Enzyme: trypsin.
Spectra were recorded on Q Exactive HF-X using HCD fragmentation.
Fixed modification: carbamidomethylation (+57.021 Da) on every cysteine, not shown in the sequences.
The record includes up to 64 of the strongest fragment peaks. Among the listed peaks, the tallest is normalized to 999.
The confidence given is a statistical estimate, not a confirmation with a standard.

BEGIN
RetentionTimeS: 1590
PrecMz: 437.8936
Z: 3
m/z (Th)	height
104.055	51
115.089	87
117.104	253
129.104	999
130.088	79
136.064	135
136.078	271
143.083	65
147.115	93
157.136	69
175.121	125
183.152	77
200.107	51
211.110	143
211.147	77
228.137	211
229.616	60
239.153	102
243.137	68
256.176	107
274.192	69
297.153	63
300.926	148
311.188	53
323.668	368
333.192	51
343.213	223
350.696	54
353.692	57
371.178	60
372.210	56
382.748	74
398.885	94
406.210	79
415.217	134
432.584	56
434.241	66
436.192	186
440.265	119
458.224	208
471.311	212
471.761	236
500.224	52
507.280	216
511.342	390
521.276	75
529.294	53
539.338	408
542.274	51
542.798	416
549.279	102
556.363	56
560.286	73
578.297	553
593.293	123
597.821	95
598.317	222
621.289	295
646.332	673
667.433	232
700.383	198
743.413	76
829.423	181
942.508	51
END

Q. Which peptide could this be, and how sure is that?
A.
  RPGM(ox)YIGSTSAR (prob. 99%)

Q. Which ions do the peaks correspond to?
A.
* 104.055 = imm M
* 136.078 = imm Y
* 175.121 = y1
* 229.616 = b4++
* 311.188 = b3
* 333.192 = y3
* 434.241 = y4
* 458.224 = b4
* 521.276 = y5
* 560.286 = y6-H2O
* 578.297 = y6
* 593.293 = a5
* 621.289 = b5
Looks chimeric with: VRPSVKPICEK [z=3] - y1 147.115, y3 436.192, b4 440.265, b5 539.338, y4 549.279, y5 646.332, b6 667.433